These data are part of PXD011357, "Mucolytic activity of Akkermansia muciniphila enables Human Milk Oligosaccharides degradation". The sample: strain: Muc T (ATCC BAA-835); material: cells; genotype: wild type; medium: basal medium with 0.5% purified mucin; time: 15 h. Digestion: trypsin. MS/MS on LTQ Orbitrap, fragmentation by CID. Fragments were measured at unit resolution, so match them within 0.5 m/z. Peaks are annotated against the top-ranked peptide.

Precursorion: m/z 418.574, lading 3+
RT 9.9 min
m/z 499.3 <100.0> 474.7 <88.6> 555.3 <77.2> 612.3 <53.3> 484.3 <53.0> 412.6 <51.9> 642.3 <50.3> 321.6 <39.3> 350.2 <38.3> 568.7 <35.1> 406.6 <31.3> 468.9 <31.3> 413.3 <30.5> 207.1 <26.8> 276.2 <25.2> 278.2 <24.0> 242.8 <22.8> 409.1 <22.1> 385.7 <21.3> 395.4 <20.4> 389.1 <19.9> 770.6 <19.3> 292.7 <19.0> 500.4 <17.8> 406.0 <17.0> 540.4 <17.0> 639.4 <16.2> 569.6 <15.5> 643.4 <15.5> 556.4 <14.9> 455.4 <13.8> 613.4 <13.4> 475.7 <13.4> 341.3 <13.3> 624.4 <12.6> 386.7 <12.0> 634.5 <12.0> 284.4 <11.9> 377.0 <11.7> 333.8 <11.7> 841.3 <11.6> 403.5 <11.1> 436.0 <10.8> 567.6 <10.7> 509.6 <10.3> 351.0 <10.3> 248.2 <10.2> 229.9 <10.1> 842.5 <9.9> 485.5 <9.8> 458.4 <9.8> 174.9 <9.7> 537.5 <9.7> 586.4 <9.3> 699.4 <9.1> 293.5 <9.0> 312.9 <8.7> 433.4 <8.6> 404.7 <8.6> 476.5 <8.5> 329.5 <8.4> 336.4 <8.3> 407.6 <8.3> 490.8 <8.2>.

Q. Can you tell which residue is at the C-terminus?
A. That is arginine (R).

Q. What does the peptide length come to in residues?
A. 11 residues long.

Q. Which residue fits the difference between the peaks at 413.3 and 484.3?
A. The difference is 71.0, which corresponds to alanine (A), residue mass 71.0.

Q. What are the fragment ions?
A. 276.2 (y2), 278.2 (y5²⁺), 321.6 (y6²⁺), 350.2 (b6²⁺), 385.7 (b7²⁺), 412.6 (p-H2O³⁺), 413.3 (y3), 484.3 (y4), 485.5 (y4 13C), 499.3 (b4), 500.4 (b4 13C), 540.4 (b10²⁺), 555.3 (y5), 556.4 (y5 13C), 612.3 (b5), 613.4 (b5 13C), 642.3 (y6), 643.4 (y6 13C), 699.4 (b6), 770.6 (b7)

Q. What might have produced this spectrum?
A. IRTQISAAHTR
Confidence in the match: confident, 99%

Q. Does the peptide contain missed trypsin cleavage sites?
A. No cut occurred after R2, so the count is 1.